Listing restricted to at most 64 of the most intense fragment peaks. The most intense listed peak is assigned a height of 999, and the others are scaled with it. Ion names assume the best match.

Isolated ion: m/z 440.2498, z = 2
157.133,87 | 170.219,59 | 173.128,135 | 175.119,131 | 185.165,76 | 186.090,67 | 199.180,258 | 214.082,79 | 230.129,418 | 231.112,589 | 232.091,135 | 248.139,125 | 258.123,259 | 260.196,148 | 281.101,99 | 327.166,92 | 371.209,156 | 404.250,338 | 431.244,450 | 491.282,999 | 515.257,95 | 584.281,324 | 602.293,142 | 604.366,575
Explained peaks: 260.196 = y2 +LK | 404.250 = y4 +GS | 491.282 = y5 +S | 604.366 = y6 +L | 258.123 = b2-H2O | 371.209 = b3-H2O | 515.257 = b5-H2O | 602.293 = b6-H2O | 248.139 = a2 | 431.244 = p-H2O++ | 214.082 = int. SGS-H2O | 232.091 = int. SGS
Call: QFLSGSLK (prob. 0.99)
Modified residues: none
Chemical formula: C40H66N10O12
Monoisotopic mass: 878.4862 Da
Share of listed intensity explained: 60%
Bond coverage: 4 of 7
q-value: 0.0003
From protein: Arginine/ornithine transport ATP-binding protein AotP (aotP, O30506)
Location: 247-254
Taxon: Pseudomonas aeruginosa

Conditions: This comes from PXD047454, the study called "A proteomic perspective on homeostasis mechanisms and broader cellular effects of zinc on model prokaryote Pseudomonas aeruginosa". The sample was sourced from Pseudomonas aeruginosa PAO1. Recorded for this sample: material: cells; medium: M9 minimal medium; time: 16 h (mid-log phase). Digestion was done with trypsin. Instrument of acquisition: Q Exactive.